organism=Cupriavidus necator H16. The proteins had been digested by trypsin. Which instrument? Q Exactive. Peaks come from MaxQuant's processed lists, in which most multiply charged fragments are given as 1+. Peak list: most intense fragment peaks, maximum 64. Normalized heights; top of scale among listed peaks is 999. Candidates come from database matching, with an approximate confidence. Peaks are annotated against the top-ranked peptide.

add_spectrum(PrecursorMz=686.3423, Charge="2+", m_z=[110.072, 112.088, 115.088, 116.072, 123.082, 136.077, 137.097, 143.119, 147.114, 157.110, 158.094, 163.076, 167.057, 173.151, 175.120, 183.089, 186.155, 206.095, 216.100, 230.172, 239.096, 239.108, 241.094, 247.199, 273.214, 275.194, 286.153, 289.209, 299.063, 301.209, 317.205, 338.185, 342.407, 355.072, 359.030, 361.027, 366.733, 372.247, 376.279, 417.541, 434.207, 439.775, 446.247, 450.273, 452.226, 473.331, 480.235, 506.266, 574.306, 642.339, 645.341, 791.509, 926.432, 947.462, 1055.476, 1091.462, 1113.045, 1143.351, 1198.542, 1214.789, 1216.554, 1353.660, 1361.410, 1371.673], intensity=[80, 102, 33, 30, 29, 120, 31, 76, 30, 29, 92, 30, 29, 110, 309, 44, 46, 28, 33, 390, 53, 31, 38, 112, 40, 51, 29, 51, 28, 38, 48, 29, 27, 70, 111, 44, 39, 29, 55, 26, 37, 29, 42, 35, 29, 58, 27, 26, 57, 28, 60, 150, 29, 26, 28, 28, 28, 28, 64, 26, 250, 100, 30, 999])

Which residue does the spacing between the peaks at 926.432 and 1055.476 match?
The match is glutamate (E): gap 129.044, residue mass 129.043.

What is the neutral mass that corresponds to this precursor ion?
Computed: 1370.670 Da. Method: (m/z − 1.00728) × 2.

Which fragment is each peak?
[(175.120, "y1 +R"), (338.185, "y2 +Y"), (926.432, "y8"), (1055.476, "y9 +E"), (317.205, "b1 +(tmt)-S"), (446.247, "b2 +E"), (574.306, "b3 +Q"), (645.341, "b4 +A"), (947.462, "b7 +SNT"), (157.110, "y1-H2O"), (158.094, "y1-NH3"), (289.209, "a1"), (1371.673, "precursor"), (112.088, "imm. R-NH3"), (136.077, "imm. Y"), (230.172, "cleaved tag")]

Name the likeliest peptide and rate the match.
(tmt)-SEQASNTSYR [fairly confident]

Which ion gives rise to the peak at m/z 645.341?
m/z 645.341 is due to b4, that is, the first 4 residues (SEQA), charge 1+.

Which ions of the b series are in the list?
b1, b2, b3, b4 and b7.

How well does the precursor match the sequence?
The computed m/z is 686.3387; the error is therefore +5.2 ppm.

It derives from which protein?
Response regulator (H16_A0154, Q0KFB5), residues 2 to 11.